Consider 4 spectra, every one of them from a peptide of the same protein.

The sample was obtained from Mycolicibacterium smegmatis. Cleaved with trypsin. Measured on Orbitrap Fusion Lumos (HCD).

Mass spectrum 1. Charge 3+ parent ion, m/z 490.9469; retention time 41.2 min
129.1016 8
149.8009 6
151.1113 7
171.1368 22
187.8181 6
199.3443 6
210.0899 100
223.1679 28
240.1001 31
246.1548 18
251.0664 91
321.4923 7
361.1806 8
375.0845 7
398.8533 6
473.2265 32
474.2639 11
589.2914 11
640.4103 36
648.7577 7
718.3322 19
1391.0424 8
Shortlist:
1) LRSLVAIEDLDAR [high, 99%]
Fragment ions: 246.1548 y2, 361.1806 y3, 474.2639 y4, 589.2914 y5, 640.4103 b6, 718.3322 y6

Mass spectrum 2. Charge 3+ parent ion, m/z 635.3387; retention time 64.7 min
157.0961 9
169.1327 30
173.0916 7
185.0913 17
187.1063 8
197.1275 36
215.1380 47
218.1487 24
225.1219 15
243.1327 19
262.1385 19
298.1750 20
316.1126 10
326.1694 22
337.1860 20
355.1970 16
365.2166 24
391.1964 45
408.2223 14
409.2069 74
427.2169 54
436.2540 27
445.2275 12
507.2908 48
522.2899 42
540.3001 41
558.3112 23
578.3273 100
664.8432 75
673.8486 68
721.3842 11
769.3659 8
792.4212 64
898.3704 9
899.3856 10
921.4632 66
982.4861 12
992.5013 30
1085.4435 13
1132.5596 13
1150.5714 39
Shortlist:
1) ELTTIPVGTAEDVAAAFAK [high, 99%]
Fragment ions: 157.0961 int. VG, 169.1327 int. PV-CO, 173.0916 int. TA, 197.1275 int. PV, 215.1380 a2, 218.1487 y2, 225.1219 b2-H2O, 243.1327 b2, 316.1126 int. AED, 326.1694 b3-H2O, 355.1970 int. PVGT, 365.2166 y3, 427.2169 b4-H2O, 436.2540 y4, 445.2275 b4, 507.2908 y5, 540.3001 b5-H2O, 558.3112 b5, 578.3273 y6, 664.8432 y14-H2O++, 673.8486 y14++, 721.3842 y15-H2O++, 792.4212 y8, 921.4632 y9, 992.5013 y10, 1132.5596 y12-H2O, 1150.5714 y12

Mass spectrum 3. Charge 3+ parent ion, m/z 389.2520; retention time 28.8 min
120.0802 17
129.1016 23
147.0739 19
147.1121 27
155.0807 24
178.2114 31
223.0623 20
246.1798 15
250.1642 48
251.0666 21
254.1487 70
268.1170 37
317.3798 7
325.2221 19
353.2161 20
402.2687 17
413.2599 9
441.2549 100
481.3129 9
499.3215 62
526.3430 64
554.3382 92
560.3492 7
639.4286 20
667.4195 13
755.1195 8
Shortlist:
1) RVQGLLPGVVK [high, 99%]
Fragment ions: 120.0802 b2-NH3++, 129.1016 y1-H2O, 147.1121 y1, 155.0807 int. PG, 246.1798 y2, 250.1642 y5++, 254.1487 int. PGV, 353.2161 int. PGVV, 402.2687 y4, 413.2599 a4, 441.2549 b4, 499.3215 y5, 526.3430 a5, 554.3382 b5, 639.4286 a6, 667.4195 b6

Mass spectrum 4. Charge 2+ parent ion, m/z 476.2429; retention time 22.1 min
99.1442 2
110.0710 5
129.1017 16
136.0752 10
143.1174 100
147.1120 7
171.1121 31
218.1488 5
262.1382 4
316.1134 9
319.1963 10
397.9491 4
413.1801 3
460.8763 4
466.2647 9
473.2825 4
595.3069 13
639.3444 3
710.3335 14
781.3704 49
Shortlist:
1) AVADEFTAK [high, 99%]
Fragment ions: 129.1017 y1-H2O, 143.1174 a2, 147.1120 y1, 171.1121 b2, 218.1488 y2, 316.1134 int. ADE, 319.1963 y3, 466.2647 y4, 595.3069 y5, 710.3335 y6, 781.3704 y7

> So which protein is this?
Putative succinate-semialdehyde dehydrogenase [NADP(+)] (gabD2, A0R4Q0).

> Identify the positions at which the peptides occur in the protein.
LRSLVAIEDLDAR (12-24), ELTTIPVGTAEDVAAAFAK (37-55), RVQGLLPGVVK (130-140), AVADEFTAK (299-307).

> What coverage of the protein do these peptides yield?
In residues: 52 of 517, or 10%.